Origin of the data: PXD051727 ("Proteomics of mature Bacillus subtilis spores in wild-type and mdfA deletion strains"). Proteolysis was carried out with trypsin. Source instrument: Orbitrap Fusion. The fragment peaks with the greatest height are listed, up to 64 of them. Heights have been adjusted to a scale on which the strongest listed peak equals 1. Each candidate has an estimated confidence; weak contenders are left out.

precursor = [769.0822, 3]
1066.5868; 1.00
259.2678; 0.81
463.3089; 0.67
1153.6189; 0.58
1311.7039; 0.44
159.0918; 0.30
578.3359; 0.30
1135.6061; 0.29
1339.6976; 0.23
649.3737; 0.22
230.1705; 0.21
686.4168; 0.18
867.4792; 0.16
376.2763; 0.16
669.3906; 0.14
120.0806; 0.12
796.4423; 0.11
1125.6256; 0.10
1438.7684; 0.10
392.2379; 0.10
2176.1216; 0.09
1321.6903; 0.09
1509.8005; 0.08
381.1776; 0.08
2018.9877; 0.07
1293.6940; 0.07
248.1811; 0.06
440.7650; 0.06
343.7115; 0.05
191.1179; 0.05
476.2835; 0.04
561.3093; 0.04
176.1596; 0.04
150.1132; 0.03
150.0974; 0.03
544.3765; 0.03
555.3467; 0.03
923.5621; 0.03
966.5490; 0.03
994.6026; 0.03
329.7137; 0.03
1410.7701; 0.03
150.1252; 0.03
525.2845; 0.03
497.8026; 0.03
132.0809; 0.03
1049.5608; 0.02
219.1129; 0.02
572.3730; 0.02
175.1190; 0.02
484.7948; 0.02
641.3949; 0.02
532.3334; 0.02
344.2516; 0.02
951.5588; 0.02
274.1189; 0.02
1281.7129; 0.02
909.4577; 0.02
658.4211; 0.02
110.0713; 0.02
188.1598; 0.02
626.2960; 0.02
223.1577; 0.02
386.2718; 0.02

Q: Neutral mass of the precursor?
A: The calculation (m/z − 1.00728) × 3 returns 2304.225 Da.

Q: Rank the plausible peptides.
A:
#1 (tmt)-RSVNPPADSWVAFAN(deam)SK(tmt) [0.99]

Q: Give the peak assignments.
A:
mz,ion
120.0806,Imm-F
159.0918,Imm-W
191.1179,internal-AF-CO
219.1129,internal-AF
230.1705,cleaved tag
274.1189,internal-SW
343.7115,b4^2+
376.2763,y1
381.1776,internal-PPAD
386.2718,b1
392.2379,b5^2+
440.7650,b6^2+
463.3089,y2
476.2835,b7^2+
525.2845,b8-NH3^2+
544.3765,a3
555.3467,b3-NH3
561.3093,y3-NH3
572.3730,b3
578.3359,y3
649.3737,y4
658.4211,a4
669.3906,b4-NH3
686.4168,b4
796.4423,y5
867.4792,y6
923.5621,a7
951.5588,b7
966.5490,y7
1049.5608,b8-NH3
1066.5868,b8
1125.6256,a9
1135.6061,b9-H2O
1153.6189,b9
1311.7039,a10
1321.6903,b10-H2O
1339.6976,b10
1410.7701,a11
1438.7684,b11
1509.8005,b12

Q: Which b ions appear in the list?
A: b1, b3, b4, b5, b6, b7, b8, b9, b10, b11 and b12.

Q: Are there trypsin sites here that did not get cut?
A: 1, on the C-terminal side of R1.

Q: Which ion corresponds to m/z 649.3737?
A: It is y4 at m/z 649.3737: the last 4 residues (ANSK), charge 1+.